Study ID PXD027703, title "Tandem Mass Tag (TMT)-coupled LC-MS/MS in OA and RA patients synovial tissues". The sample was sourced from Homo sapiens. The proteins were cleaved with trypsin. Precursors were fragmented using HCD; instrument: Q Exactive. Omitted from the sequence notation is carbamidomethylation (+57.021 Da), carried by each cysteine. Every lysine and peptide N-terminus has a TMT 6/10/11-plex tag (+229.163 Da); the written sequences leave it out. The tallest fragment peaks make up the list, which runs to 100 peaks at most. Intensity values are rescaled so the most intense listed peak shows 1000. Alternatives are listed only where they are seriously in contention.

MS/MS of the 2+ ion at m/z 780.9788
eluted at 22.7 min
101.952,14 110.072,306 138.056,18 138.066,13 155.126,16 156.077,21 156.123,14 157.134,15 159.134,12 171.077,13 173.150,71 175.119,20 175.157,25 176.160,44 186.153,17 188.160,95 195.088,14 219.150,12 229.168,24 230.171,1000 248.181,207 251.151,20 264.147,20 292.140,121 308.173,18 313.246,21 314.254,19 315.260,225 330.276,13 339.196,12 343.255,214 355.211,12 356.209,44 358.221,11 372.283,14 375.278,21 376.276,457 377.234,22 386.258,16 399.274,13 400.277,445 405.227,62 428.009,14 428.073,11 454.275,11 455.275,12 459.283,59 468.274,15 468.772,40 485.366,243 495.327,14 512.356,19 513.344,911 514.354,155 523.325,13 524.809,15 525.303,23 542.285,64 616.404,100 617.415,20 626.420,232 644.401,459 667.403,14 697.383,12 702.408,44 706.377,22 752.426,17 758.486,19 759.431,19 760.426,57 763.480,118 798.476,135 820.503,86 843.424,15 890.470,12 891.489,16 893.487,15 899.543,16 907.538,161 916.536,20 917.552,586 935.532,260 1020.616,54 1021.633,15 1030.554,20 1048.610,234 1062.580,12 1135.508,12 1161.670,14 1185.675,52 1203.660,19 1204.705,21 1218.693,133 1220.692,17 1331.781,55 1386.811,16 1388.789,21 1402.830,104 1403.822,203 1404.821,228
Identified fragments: 376.276 is y1, 513.344 is y2, 626.420 is y3, 763.480 is y4, 820.503 is y5, 917.552 is y6, 459.283 is y6 2+, 1161.670 is y8, 1218.693 is y9, 343.255 is b1, 400.277 is b2, 644.401 is b4, 798.476 is b6, 935.532 is b7, 468.274 is b7 2+, 1048.610 is b8, 524.809 is b8 2+, 1185.675 is b9, 495.327 is y2-H2O, 315.260 is a1, 372.283 is a2, 485.366 is a3, 616.404 is a4, 907.538 is a7, 195.088 is internal GH, 251.151 is internal HI, 292.140 is internal PGH, 308.173 is internal GHI, 405.227 is internal PGHI, 542.285 is internal PGHIH, 110.072 is imm H, 230.171 is cleaved tag
Call: IGIMPGHIHK, probability 99%
Modified residues: only the fixed ones | Chemical formula: C66[13C]8H123N17[15N]2O15S | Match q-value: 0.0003 | From protein: Succinate--CoA ligase [ADP/GDP-forming] subunit alpha, mitochondrial (SUCLG1, P53597) | Position in protein: 183-192 | Neutral mass: 1559.943 Da